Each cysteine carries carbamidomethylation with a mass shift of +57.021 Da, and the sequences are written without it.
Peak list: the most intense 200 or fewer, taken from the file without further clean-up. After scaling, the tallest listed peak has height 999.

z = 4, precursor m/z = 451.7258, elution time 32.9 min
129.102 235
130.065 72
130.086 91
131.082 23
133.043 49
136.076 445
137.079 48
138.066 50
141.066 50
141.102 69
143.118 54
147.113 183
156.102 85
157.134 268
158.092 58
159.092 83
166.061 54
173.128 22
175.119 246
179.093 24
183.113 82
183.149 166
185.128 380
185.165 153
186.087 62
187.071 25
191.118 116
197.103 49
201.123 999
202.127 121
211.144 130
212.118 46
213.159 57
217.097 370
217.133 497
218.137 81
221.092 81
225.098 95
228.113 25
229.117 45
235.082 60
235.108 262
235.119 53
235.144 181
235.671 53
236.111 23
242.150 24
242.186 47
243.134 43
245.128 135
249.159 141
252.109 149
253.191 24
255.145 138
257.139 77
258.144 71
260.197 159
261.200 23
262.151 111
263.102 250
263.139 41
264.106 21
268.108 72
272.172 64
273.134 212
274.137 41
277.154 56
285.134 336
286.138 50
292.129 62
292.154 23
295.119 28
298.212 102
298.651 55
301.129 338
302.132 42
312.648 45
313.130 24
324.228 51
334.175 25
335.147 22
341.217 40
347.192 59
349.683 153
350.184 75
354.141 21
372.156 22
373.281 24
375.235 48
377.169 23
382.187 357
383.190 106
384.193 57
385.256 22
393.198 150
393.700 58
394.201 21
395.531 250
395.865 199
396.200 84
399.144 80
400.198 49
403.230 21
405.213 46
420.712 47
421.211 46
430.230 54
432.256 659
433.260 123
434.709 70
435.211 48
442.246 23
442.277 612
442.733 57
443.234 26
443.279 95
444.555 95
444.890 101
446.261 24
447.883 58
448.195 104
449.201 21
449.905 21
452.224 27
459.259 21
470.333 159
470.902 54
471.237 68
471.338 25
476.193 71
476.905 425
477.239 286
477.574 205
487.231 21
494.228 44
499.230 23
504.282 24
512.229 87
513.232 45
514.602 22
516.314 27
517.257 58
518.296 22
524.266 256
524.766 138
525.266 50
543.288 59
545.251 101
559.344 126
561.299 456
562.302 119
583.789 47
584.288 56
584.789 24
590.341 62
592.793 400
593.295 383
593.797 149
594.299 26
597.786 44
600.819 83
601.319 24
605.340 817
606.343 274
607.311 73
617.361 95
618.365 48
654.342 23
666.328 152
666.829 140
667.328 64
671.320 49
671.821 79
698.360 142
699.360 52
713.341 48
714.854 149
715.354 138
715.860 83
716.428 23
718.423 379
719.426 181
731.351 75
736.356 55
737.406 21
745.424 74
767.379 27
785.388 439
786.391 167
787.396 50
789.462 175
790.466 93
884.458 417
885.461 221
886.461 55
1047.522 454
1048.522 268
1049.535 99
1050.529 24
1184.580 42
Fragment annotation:
175.119 y_1
262.151 y_2
375.235 y_3
432.256 y_4
561.299 y_5
698.360 y_6
349.683 y_6(2+)
785.388 y_7
393.198 y_7(2+)
884.458 y_8
442.733 y_8(2+)
1047.522 y_9
524.266 y_9(2+)
1184.580 y_10
592.793 y_10(2+)
395.531 y_10(3+)
666.328 y_11(2+)
444.555 y_11(3+)
714.854 y_12(2+)
476.905 y_12(3+)
514.602 y_13(3+)
263.102 b_2
158.092 y_1-NH3
543.288 y_5-H2O
767.379 y_7-H2O
583.789 y_10-H2O(2+)
235.108 a_2
258.144 internal-GLS
354.141 internal-SHE
382.187 internal-PFH
400.198 internal-HYV
448.195 internal-FHY
487.231 internal-HYVS
545.251 internal-PFHY
731.351 internal-PFHYVS
136.076 immonium Y
137.079 immonium Y M+1
264.106 b_2 M+1
350.184 y_6(2+) M+1
383.190 internal-PFH M+1
384.193 internal-PFH M+2
393.700 y_7(2+) M+1
394.201 y_7(2+) M+2
395.865 y_10(3+) M+1
396.200 y_10(3+) M+2
433.260 y_4 M+1
443.234 y_8(2+) M+1
444.890 y_11(3+) M+1
449.201 internal-FHY M+1
477.239 y_12(3+) M+1
477.574 y_12(3+) M+2
524.766 y_9(2+) M+1
525.266 y_9(2+) M+2
562.302 y_5 M+1
584.288 y_10-H2O(2+) M+1
584.789 y_10-H2O(2+) M+2
593.295 y_10(2+) M+1
593.797 y_10(2+) M+2
594.299 y_10(2+) M+3
666.829 y_11(2+) M+1
667.328 y_11(2+) M+2
699.360 y_6 M+1
715.354 y_12(2+) M+1
715.860 y_12(2+) M+2
786.391 y_7 M+1
787.396 y_7 M+2
885.461 y_8 M+1
886.461 y_8 M+2
1048.522 y_9 M+1
1049.535 y_9 M+2
Peptide call: FDIPFHYVSHEGLSR, confident
Elemental formula: C84H118N22O23
Precursor mass error: +0.0 ppm
Explained intensity: 45%
Source protein: Formyltetrahydrofolate deformylase (purU, B6EI15)
Precursor neutral mass: 1802.874 Da
Order not shown by the fragments: F1-D2
Probably mixed in: LAIYGLPR (2+), giving b_2 185.128, y_2 272.172, b_3 298.212, y_3 385.256, y_4 442.277, b_5 518.296, y_5 605.340, y_6 718.423, y_7 789.462

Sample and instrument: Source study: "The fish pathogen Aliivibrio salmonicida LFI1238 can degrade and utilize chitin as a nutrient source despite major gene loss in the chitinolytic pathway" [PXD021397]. Sample: Aliivibrio salmonicida LFI1238. Sample conditions: strain: LFI1238; medium: minimal medium with 1% beta-chitin as sole carbon source; time: mid-exponential phase. Proteins were proteolysed with trypsin. Acquisition: HCD on Q Exactive.